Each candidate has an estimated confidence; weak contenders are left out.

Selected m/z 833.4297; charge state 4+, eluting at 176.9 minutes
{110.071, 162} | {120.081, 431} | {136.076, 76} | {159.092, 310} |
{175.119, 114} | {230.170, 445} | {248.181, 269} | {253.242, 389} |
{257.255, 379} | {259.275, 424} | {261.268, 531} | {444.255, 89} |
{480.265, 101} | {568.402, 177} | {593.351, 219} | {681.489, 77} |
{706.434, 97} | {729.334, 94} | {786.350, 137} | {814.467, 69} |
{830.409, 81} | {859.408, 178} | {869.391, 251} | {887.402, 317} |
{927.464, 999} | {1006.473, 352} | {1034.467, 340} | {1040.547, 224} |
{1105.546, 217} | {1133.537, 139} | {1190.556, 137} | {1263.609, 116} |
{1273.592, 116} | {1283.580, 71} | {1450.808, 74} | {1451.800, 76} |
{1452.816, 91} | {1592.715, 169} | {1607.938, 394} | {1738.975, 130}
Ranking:
* SRDSPWGTFVGTWDMPLK(+229.16)IPGNTNPTAR, probability 90%
Mods: a TMT 6/10/11-plex tag on K18 | Precursor mass error: +2.4 ppm | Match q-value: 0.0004 | Measured neutral mass: 3329.690 Da
Ions assigned: imm F at 120.08 | imm W at 159.09 | y1+ at 175.12 | cleaved tag at 230.17 | y4+ at 444.26 | internal PLK(+229.16) at 568.40 | internal PLK(+229.16)I at 681.49 | b6+ at 729.33 | b7+ at 786.35 | y8+ at 830.41 | a8+ at 859.41 | b8-H2O+ at 869.39 | b8+ at 887.40 | y9+ at 927.46 | a9+ at 1006.47 | b9+ at 1034.47 | y10+ at 1040.55 | a10+ at 1105.55 | b10+ at 1133.54 | b11+ at 1190.56 | b12-H2O+ at 1273.59 | b14+ at 1592.72 | y13+ at 1607.94 | y14+ at 1738.98

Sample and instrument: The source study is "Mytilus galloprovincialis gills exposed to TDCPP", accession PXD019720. Source organism: Mytilus galloprovincialis. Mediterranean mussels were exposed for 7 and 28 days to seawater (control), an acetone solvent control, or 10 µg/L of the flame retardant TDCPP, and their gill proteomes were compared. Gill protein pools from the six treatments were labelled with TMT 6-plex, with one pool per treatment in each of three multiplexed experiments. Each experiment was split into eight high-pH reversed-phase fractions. The sample: run type: fraction series; material: gills; mixed conditions: control, solvent control (acetone) and TDCPP 10 µg/L at 7 and 28 days; extract: high pH reversed-phase peptide fraction; fraction: fraction 8. The protease used was trypsin. MS/MS acquired on LTQ Orbitrap Elite.